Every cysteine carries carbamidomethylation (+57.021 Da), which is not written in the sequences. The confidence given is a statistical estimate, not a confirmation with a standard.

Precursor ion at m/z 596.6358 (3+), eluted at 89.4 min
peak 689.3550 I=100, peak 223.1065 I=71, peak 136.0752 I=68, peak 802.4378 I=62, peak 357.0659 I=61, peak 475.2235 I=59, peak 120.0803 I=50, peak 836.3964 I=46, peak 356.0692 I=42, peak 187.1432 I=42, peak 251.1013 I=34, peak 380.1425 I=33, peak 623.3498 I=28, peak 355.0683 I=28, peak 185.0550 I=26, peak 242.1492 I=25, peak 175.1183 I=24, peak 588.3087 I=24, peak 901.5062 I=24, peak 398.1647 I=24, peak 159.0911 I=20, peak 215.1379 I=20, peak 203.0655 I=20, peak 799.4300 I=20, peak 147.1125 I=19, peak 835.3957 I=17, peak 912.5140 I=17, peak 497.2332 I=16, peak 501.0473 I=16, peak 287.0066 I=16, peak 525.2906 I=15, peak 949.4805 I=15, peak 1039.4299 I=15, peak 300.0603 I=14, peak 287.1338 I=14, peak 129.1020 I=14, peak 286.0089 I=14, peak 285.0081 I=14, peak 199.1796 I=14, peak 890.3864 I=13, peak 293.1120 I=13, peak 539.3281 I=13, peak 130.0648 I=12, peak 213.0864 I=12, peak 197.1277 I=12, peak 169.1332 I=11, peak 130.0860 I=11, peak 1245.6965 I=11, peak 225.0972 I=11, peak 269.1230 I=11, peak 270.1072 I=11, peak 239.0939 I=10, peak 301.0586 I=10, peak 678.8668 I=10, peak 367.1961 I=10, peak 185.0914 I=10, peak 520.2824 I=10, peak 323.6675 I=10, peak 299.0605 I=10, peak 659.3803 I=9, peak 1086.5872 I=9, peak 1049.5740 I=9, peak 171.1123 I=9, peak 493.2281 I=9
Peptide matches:
- DDPSQPVHLTAFLGYK [0.90]
Modifications: none | Error: -1.9 ppm | Explained intensity: 21% | Bond coverage: 6 of 15 | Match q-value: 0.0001 | Protein's organism: Mus musculus
What each peak is: 120.08 (imm. F), 129.10 (y1-H2O), 130.09 (y1-NH3), 136.08 (imm. Y), 147.11 (y1), 203.07 (a2), 367.20 (y3), 525.29 (y9++), 623.35 (y11++), 678.87 (y12-NH3++), 799.43 (y7), 912.51 (y8), 1049.57 (y9), 1245.70 (y11)

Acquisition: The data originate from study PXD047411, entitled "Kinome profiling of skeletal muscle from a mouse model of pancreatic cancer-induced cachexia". Origin (species): Mus musculus. Recorded for this sample: strain: C57BL/6J; material: quadriceps muscle; extract: multiplexed kinase inhibitor bead enrichment. The protease used was trypsin. Spectra were acquired by HCD fragmentation; the instrument was Q Exactive HF.